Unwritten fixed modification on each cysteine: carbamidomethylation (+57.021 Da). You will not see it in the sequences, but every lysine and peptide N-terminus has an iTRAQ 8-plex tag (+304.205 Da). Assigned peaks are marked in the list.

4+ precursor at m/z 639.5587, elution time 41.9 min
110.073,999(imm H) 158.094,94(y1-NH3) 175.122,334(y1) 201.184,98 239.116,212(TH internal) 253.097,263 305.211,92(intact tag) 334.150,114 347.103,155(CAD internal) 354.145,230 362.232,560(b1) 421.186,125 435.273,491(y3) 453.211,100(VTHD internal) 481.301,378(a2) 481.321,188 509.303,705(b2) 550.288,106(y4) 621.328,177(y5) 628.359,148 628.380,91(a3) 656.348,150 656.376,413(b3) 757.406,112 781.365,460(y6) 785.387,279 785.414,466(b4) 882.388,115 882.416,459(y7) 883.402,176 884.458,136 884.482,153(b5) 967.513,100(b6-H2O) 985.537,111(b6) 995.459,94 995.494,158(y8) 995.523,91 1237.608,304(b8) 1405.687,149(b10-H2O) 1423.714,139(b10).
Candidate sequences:
#1 GFFEVTHDVSHLTCADFLR	confident
Modifications: only the fixed ones; Molecular formula: C108[13C]7H171N30[15N]O33S; Error: -20.5 ppm; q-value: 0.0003; Measured neutral mass: 2554.206 Da

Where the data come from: Organism: Arachis hypogaea. Experimental condition: run type: fraction series; material: shell; extract: high-pH reversed-phase peptide fraction; itraq channels: mixed treatment conditions. Digestion was done with trypsin. Recorded on TripleTOF 5600.